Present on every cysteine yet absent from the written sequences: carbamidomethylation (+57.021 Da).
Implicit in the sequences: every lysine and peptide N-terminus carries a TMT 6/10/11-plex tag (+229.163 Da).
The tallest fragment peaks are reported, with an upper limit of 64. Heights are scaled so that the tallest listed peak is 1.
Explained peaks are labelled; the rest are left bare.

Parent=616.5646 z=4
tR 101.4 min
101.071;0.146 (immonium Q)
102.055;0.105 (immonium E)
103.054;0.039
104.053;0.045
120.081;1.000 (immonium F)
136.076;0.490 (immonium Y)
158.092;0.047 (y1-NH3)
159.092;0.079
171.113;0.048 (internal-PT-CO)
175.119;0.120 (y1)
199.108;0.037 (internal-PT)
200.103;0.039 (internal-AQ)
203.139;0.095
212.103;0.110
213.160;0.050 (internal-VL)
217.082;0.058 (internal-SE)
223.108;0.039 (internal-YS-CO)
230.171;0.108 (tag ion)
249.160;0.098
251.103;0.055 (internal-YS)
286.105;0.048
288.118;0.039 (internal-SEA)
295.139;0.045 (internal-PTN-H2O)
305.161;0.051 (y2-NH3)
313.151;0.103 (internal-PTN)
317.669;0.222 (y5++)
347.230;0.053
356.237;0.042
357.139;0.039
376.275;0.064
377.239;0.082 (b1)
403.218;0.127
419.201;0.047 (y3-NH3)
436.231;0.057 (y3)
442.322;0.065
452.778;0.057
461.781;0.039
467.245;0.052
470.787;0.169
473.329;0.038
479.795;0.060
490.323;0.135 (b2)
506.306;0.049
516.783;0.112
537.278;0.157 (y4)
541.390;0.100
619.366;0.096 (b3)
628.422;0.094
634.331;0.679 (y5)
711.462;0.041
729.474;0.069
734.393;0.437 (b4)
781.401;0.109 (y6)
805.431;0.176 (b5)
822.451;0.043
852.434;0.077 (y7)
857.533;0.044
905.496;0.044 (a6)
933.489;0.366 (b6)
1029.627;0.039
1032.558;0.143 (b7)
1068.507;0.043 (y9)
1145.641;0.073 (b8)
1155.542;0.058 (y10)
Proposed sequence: FIEDAQVLYSSEAFPTNFR
Match probability: 0.99
Mods: only the fixed ones | Chemical formula: C111[13C]4H168N25[15N]O34 | Monoisotopic mass: 2462.2321 Da | Error: -1.1 ppm | Cleavages seen: 16 of 18 | Neutral mass: 2462.229 Da

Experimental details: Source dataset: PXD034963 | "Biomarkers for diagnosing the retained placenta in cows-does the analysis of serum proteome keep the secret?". Organism of origin: Bos taurus. Sample conditions: material: serum; time: 12-24 h after calving; mixed groups: retained placenta and physiologic puerperium samples plus pooled internal standard. Enzyme: trypsin. The instrument in this experiment was Q Exactive.